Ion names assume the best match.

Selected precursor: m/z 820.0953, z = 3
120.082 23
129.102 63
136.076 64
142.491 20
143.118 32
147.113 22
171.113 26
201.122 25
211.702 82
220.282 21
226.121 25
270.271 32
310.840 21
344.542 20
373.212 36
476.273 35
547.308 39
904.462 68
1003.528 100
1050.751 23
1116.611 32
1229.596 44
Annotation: 147.11 = y1 | 476.27 = y4 | 547.31 = y5 | 904.46 = y8 | 1003.53 = y9 | 1116.61 = y10 | 1229.60 = b11 | 129.10 = y1-H2O | 226.12 = b2-H2O | 143.12 = internal-VA-CO | 171.11 = internal-VA | 201.12 = internal-SL | 136.08 = Y immonium
First choice: DKLDAEHVAYSLLVEEVASIEK
Estimated confidence: high, 90%
Not ruled out: n/a
Mods: none
Theoretical neutral mass: 2457.2639 Da
Mass error: +0.1 ppm
Cleavages seen: 7 of 21
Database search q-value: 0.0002
Protein match: Septation ring formation regulator EzrA (ezrA, O34894)
Organism: Bacillus subtilis
Neutral mass: 2457.264 Da

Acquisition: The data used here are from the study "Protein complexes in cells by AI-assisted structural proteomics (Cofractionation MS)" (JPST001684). The sample originates from Bacillus subtilis subsp. subtilis str. 168. The sample: strain: 168. Digestion enzyme: trypsin. Instrument = Q Exactive.